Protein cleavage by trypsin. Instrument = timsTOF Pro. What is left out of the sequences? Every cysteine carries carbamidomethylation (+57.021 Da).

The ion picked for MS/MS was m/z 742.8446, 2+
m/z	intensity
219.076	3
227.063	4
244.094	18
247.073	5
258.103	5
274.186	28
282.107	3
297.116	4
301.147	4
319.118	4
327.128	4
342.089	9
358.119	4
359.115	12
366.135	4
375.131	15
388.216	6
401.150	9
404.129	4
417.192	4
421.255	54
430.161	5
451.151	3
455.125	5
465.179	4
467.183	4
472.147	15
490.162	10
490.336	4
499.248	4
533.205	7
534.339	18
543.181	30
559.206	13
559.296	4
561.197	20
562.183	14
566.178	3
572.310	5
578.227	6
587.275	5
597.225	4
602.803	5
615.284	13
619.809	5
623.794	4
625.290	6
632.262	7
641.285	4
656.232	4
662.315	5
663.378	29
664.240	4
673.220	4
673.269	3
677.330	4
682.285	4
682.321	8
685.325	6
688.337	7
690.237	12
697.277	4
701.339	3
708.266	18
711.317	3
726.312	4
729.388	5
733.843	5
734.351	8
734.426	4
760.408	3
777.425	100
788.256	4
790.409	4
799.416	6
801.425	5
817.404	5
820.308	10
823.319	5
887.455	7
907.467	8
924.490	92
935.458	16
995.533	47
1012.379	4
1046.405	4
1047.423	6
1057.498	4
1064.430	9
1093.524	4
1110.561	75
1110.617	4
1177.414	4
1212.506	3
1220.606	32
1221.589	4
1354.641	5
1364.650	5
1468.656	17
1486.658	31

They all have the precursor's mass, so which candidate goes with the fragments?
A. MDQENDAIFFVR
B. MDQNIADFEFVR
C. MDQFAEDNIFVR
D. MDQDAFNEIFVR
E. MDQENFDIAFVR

D, that is, MDQDAFNEIFVR.

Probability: 0.99
Fragment matches: 274.19 [y2+], 421.26 [y3+], 534.34 [y4+], 663.38 [y5+], 777.43 [y6+], 924.49 [y7+], 995.53 [y8+], 1110.56 [y9+], 619.81 [y10++], 677.33 [y11++], 247.07 [b2+], 375.13 [b3+], 490.16 [b4+], 561.20 [b5+], 708.27 [b6+], 1064.43 [b9+], 760.41 [y6-NH3+], 907.47 [y7-NH3+], 1093.52 [y9-NH3+], 1220.61 [y10-H2O+], 1221.59 [y10-NH3+], 472.15 [b4-H2O+], 543.18 [b5-H2O+], 1046.41 [b9-H2O+], 1047.42 [b9-NH3+], 219.08 [a2+], 533.21 [a5+], 733.84 [prec-H2O++], 244.09 [DQ internal]